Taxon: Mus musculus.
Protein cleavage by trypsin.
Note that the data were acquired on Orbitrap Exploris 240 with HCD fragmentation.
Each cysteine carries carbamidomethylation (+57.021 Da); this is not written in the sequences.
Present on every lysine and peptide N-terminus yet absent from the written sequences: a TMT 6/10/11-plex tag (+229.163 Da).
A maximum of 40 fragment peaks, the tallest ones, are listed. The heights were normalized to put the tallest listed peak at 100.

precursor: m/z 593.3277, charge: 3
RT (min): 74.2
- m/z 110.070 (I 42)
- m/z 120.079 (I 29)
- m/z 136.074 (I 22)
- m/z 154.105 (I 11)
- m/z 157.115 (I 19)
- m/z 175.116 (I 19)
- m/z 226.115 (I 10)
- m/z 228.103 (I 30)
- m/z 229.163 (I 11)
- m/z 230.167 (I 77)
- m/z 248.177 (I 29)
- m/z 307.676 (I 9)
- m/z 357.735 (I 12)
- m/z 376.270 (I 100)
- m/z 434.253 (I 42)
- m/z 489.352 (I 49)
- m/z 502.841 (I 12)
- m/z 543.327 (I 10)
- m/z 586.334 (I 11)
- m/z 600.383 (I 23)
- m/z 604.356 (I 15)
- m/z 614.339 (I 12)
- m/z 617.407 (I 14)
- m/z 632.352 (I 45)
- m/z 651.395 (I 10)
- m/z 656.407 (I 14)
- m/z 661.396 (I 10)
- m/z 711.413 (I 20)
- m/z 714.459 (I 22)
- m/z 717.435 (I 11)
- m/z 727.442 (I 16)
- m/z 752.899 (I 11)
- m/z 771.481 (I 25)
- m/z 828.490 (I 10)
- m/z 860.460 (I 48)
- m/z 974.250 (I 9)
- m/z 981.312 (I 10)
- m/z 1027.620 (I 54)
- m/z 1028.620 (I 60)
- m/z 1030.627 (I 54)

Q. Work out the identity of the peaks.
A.
* 120.079 = imm F
* 226.115 = int. PQ
* 230.167 = intact tag
* 357.735 = y4 2+
* 376.270 = y1
* 434.253 = b2
* 489.352 = y2
* 600.383 = y3-NH3
* 604.356 = a4
* 614.339 = b4-H2O
* 617.407 = y3
* 632.352 = b4
* 714.459 = y4
* 771.481 = y5
* 860.460 = b6

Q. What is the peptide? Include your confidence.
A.
* GFPTIDM(+15.99)GPQLK	0.99